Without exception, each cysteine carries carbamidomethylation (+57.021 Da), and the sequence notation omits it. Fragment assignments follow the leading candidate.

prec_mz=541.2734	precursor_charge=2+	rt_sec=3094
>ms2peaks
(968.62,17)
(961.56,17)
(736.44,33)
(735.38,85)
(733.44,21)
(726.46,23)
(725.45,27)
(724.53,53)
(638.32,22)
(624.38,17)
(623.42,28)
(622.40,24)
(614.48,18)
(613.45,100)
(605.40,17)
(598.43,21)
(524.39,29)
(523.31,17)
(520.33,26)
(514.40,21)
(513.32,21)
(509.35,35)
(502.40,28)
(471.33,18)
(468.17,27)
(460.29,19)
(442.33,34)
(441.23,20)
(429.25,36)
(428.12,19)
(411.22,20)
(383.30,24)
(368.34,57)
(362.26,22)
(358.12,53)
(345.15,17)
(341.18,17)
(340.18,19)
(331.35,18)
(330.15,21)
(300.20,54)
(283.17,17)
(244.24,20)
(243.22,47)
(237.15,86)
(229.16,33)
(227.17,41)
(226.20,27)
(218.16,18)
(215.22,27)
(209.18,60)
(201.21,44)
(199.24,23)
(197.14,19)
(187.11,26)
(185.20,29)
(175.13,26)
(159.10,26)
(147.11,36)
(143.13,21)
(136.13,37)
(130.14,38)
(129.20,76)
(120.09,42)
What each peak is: 147.11 (y1); 218.16 (y2); 460.29 (y4); 623.42 (y5); 724.53 (y6); 358.12 (b3); 622.40 (b5); 129.20 (y1-H2O); 227.17 (b2-H2O); 340.18 (b3-H2O); 441.23 (b4-H2O); 733.44 (b6-H2O); 330.15 (a3); 136.13 (imm Y); 725.45 (y6+i)
What it could be:
1. [+42.0106]-SDLTYELAK, 0.99
Modified residues: acetylation on the N-terminus
Chemical formula: C48H76N10O18
Precursor mass error: -1.5 ppm
Explained intensity: 25%
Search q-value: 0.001
Source protein: Endothelin-converting enzyme 1 (A0A913XEG4)
Position in protein: 2-10
Taxon: Exaiptasia diaphana
Precursor neutral mass: 1080.532 Da
Order not shown by the fragments: S1-L3, E6-L7

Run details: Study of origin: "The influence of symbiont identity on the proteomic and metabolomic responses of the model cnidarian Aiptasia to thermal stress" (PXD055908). The sample was sourced from Exaiptasia diaphana. The sample: material: host tissue fraction (symbionts removed). Protease: trypsin. Which instrument and fragmentation? Orbitrap Fusion Lumos and HCD. Low-resolution MS/MS; allow 0.5 m/z on fragment masses.